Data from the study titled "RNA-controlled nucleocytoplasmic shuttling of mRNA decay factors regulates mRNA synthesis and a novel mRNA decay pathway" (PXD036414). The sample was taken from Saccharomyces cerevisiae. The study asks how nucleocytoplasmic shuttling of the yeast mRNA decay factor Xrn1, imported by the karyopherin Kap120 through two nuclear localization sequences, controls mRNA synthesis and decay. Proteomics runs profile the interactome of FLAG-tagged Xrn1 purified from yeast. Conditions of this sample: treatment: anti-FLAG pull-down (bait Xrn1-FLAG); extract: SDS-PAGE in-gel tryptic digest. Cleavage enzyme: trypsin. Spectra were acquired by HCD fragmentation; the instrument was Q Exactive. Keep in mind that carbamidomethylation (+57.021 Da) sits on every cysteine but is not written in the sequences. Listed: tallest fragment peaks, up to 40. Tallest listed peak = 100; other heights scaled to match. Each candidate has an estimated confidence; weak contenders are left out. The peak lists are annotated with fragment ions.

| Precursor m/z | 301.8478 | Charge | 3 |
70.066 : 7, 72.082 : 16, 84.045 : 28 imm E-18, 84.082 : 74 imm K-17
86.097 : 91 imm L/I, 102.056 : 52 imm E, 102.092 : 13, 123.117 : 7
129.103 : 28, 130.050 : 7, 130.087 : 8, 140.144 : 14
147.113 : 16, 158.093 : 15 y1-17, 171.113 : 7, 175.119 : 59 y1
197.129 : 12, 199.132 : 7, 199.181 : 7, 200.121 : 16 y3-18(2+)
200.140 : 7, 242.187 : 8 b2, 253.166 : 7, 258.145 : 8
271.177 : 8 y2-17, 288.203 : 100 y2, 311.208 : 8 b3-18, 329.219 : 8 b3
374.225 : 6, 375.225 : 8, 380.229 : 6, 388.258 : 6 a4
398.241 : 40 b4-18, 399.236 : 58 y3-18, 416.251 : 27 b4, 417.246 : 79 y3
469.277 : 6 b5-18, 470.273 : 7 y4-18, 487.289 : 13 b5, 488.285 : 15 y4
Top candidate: KLSSAELR
ID confidence: 99%
Formula: C38H70N12O13; Error: +3.4 ppm; Share of listed intensity explained: 79%; Backbone bonds with an ion: 6 of 7; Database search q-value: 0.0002; Residues whose order the peaks leave open: K1-L2